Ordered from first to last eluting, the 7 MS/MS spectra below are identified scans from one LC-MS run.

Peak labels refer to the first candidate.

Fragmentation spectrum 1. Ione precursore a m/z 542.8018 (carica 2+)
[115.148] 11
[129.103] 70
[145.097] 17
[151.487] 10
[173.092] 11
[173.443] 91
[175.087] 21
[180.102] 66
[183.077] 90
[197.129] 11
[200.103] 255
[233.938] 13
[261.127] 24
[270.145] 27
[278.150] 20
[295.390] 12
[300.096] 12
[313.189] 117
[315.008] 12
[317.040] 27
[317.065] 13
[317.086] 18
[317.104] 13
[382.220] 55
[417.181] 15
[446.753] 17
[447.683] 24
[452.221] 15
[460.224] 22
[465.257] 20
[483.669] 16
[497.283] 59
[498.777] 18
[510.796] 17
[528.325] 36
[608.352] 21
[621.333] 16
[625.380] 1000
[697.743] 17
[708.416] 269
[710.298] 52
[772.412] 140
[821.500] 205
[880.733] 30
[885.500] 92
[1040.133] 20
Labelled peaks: 528.325: y5, 625.380: y6, 772.412: y7, 885.500: y8, 200.103: b2, 313.189: b3, 460.224: b4, 129.103: y1-H2O, 608.352: y6-NH3, 708.416: y7-CH4SO, 821.500: y8-CH4SO, 498.777: y9-NH3(2+), 183.077: b2-NH3, 621.333: b7-CH4SO, 261.127: IM[+15.9949] internal, 382.220: PGAR internal
Best match: AQIM[+15.9949]PGARPK
Probability correct: 0.90
Elemental formula: C46H81N15O13S
Bonds covered: 4 of 9
Order not shown by the fragments: A1-Q2, G6-K10

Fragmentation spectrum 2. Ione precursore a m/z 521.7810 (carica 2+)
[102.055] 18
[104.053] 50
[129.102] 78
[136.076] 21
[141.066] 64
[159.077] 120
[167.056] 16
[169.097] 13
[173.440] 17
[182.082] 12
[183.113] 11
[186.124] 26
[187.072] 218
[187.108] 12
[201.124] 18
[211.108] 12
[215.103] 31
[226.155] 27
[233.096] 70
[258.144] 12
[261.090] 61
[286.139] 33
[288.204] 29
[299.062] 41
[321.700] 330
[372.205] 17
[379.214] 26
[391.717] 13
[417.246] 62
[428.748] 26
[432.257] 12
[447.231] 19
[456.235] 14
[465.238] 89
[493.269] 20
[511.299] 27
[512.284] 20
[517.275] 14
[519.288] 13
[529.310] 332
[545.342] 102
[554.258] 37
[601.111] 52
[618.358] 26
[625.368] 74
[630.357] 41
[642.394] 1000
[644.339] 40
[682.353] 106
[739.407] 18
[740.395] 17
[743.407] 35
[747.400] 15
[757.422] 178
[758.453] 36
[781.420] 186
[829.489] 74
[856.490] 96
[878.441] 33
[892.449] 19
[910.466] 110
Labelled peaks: 288.204: y2, 417.246: y3, 545.342: y4, 642.394: y5, 321.700: y5(2+), 757.422: y6, 379.214: y6(2+), 856.490: y7, 428.748: y7(2+), 493.269: y8(2+), 187.072: b2, 286.139: b3, 456.235: b8(2+), 625.368: y5-NH3, 739.407: y6-H2O, 740.395: y6-NH3, 447.231: b8-H2O(2+), 159.077: a2, 258.144: a3, 187.108: VD-CO internal, 215.103: VD internal, 226.155: PK internal, 511.299: PKER internal, 102.055: Imm-E
Best match: GEVDPKERI
Probability correct: 0.99
Elemental formula: C44H75N13O16
Bonds covered: 8 of 8
Order not shown by the fragments: none
Probable second peptide in the scan: MEVKRESY, 2+, precursor 521.26. Ions: 182.082: y1, 261.090: b2, 554.258: y4, 682.353: y5, 781.420: y6, 910.466: y7

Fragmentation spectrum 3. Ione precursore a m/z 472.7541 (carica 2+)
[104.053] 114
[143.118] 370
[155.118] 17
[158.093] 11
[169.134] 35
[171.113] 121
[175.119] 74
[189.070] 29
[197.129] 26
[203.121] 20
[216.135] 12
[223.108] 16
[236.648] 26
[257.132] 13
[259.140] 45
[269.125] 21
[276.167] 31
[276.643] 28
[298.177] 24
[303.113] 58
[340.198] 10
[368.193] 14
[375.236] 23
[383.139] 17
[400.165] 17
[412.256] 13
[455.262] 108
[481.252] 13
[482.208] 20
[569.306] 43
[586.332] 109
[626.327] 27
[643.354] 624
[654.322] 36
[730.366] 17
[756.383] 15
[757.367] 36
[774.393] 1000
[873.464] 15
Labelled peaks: 175.119: y1, 276.167: y2, 375.236: y3, 236.648: y4(2+), 586.332: y5, 643.354: y6, 774.393: y7, 873.464: y8, 171.113: b2, 158.093: y1-NH3, 259.140: y2-NH3, 455.262: y4-NH3, 569.306: y5-NH3, 626.327: y6-NH3, 756.383: y7-H2O, 757.367: y7-NH3, 143.118: a2, 169.134: PV-CO internal, 189.070: MG internal, 197.129: PV internal, 269.125: GNP internal, 298.177: PVT internal, 303.113: MGN internal, 368.193: GNPV internal, 400.165: MGNP internal, 104.053: Imm-M
Best match: AVMGNPVTR
Probability correct: 0.99
Elemental formula: C39H69N13O12S
Bonds covered: 8 of 8
Order not shown by the fragments: none

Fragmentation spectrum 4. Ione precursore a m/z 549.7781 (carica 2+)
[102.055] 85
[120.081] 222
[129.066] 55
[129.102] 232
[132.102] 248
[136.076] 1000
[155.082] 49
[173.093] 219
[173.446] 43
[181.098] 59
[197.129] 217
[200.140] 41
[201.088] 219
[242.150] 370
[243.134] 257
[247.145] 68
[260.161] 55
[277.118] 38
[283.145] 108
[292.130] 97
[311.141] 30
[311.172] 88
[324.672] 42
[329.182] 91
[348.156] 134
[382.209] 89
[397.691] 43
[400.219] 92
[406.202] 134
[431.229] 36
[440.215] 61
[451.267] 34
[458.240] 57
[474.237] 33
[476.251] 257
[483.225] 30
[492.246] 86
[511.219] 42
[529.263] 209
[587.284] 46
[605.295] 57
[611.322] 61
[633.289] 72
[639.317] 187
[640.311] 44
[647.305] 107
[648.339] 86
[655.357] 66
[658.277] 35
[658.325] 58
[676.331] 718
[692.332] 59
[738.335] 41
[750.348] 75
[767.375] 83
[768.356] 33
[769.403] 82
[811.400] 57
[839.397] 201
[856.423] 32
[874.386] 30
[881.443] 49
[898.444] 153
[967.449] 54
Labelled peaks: 132.102: y1, 260.161: y2, 201.088: b2, 329.182: b3, 400.219: b4, 529.263: b5, 676.331: b6, 839.397: b7, 967.449: b8, 242.150: y2-H2O, 243.134: y2-NH3, 406.202: y3-NH3, 881.443: y7-NH3, 311.172: b3-H2O, 382.209: b4-H2O, 658.325: b6-H2O, 173.093: a2, 648.339: a6, 811.400: a7, 200.140: KA internal, 277.118: EF internal, 283.145: FY-CO internal, 292.130: YQ internal, 311.141: FY internal, 348.156: AEF internal, 476.251: KAEF internal, 511.219: AEFY internal, 102.055: Imm-E, 120.081: Imm-F, 136.076: Imm-Y
Best match: AEKAEFYQI
Probability correct: 0.99
Elemental formula: C51H75N11O16
Bonds covered: 7 of 8
Order not shown by the fragments: A1-E2
Probable second peptide in the scan: AEENGFRYI, 2+, precursor 549.77. Ions: 451.267: y3, 655.357: y5, 769.403: y6, 898.444: y7

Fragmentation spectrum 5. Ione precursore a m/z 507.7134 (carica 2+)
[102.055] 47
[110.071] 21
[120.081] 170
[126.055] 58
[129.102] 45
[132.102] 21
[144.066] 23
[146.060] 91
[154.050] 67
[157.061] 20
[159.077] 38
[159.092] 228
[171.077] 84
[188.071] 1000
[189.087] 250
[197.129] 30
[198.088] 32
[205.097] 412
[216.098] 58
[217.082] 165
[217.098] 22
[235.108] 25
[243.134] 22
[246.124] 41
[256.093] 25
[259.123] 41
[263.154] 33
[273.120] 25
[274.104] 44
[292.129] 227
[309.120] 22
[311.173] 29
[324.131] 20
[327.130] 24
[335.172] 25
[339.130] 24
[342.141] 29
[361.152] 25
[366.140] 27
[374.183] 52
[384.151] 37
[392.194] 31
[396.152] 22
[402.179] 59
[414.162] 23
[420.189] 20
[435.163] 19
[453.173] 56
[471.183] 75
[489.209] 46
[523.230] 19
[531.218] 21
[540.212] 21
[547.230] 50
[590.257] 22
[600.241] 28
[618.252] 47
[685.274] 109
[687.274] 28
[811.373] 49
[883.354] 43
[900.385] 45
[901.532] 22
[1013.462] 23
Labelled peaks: 205.097: y1, 292.129: y2, 217.082: b2, 274.104: b3, 361.152: y3-H2O, 256.093: b3-H2O, 414.162: b5-H2O, 471.183: b6-H2O, 618.252: b7-H2O, 189.087: a2, 198.088: GTG-H2O internal, 216.098: GTG internal, 273.120: GTGG internal, 102.055: Imm-E, 120.081: Imm-F, 159.092: Imm-W
Best match: SEGTGGFSSW
Probability correct: 0.90
Elemental formula: C44H59N11O17
Bonds covered: 4 of 9
Order not shown by the fragments: S1-E2, T4-S8

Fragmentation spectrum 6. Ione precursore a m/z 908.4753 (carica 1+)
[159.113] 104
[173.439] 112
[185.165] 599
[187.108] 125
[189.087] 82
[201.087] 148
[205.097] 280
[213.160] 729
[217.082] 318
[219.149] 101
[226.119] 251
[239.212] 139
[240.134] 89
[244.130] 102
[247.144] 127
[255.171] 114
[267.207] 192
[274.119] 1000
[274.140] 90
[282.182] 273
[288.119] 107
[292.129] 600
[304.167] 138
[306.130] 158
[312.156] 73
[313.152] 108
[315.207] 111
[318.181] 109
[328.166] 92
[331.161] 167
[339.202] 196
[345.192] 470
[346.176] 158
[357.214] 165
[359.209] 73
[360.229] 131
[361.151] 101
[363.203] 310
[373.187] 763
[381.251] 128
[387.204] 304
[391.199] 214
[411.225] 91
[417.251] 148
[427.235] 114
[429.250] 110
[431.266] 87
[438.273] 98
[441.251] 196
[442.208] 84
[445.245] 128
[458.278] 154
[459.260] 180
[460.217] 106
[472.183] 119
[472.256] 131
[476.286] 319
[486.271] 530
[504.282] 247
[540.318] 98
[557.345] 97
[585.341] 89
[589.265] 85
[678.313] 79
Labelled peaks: 306.130: y3, 213.160: b2, 360.229: b3, 417.251: b4, 504.282: b5, 201.087: y2-H2O, 288.119: y3-H2O, 678.313: y7-H2O, 486.271: b5-H2O, 585.341: b6-H2O, 185.165: a2, 476.286: a5, 226.119: GSV-H2O internal, 244.130: GSV internal, 274.119: FGS-H2O internal, 274.140: SVS internal, 292.129: FGS internal, 304.167: VFG internal, 331.161: GSVS internal, 391.199: VFGS internal
Best match: LVFGSVSEA
Probability correct: 0.98
Elemental formula: C41H65N9O14
Bonds covered: 5 of 8
Order not shown by the fragments: L1-V2, S7-A9

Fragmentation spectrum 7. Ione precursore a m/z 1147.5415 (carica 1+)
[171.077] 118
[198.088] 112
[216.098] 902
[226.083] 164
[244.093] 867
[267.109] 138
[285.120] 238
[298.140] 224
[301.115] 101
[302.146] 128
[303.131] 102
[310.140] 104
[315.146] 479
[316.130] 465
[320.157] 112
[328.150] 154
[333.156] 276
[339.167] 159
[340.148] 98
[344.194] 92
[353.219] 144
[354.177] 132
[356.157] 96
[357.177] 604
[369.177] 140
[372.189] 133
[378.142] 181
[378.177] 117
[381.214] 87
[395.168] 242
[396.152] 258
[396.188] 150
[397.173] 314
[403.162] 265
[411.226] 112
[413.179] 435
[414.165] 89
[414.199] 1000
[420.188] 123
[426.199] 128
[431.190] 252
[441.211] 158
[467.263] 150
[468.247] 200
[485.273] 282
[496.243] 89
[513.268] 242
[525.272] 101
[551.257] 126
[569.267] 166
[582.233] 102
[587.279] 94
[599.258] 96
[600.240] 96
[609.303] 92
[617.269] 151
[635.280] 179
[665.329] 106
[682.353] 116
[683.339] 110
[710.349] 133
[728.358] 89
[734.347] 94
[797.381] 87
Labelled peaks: 333.156: y2, 420.188: y3, 635.280: y6, 734.347: y7, 244.093: b2, 357.177: b3, 414.199: b4, 513.268: b5, 728.358: b8, 315.146: y2-H2O, 617.269: y6-H2O, 496.243: b5-NH3, 609.303: b7-H2O, 710.349: b8-H2O, 797.381: b9-H2O, 216.098: a2, 485.273: a5, 303.131: GGTS internal
Best match: NELGVGGTSQW
Probability correct: 0.99
Elemental formula: C49H74N14O18
Bonds covered: 6 of 10
Order not shown by the fragments: N1-E2, G6-T8, Q10-W11

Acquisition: Organism(s): Homo sapiens. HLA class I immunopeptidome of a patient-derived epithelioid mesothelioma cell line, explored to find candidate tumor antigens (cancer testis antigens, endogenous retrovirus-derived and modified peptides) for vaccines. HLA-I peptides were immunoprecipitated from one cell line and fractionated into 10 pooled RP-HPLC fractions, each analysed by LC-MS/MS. Prep note: protease digestion skipped. Spectrometer: Orbitrap Fusion.